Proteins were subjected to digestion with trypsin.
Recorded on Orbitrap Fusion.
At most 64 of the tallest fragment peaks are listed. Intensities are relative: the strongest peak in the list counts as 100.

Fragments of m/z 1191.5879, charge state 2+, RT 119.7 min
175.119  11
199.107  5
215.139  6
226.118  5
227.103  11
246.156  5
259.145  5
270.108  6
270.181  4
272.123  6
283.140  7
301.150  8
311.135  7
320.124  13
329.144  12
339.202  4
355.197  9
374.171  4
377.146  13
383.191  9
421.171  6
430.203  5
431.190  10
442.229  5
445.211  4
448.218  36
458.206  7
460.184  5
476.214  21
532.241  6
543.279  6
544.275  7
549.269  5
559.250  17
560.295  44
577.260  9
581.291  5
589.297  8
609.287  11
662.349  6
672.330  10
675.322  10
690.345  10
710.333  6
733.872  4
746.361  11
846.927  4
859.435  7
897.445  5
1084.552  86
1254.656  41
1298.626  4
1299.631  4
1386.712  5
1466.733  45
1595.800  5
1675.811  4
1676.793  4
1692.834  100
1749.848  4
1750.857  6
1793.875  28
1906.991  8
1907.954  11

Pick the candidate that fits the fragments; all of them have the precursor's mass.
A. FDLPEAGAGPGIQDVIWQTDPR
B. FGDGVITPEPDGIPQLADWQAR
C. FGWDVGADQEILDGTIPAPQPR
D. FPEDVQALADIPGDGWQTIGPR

Option B. In terms of matched b and y ions, the counts are 1 for A, 20 for B, 1 for C and 3 for D.

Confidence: 99%
Explained peaks: y(1) = 175.119, TP internal = 199.107, IT internal = 215.139, PQ internal = 226.118, PE internal = 227.103, y(2) = 246.156, PDG internal = 270.108, GVI internal = 270.181, DGV internal = 272.123, b(3) = 320.124, GDGV internal = 329.144, IPQ internal = 339.202, b(4) = 377.146, PDGI internal = 383.191, a(5) = 448.218, b(5)-H2O = 458.206, b(5) = 476.214, y(4) = 560.295, b(6) = 589.297, PEPDGI internal = 609.287, a(7) = 662.349, b(7)-H2O = 672.330, y(5) = 675.322, b(7) = 690.345, y(13)²⁺ = 733.872, y(6) = 746.361, y(15)²⁺ = 846.927, y(7) = 859.435, y(16)²⁺ = 897.445, y(9) = 1084.552, y(11) = 1254.656, b(13) = 1298.626, b(13) iso1 = 1299.631, y(13) = 1466.733, y(15)-NH3 = 1675.811, y(15) = 1692.834, y(16) = 1793.875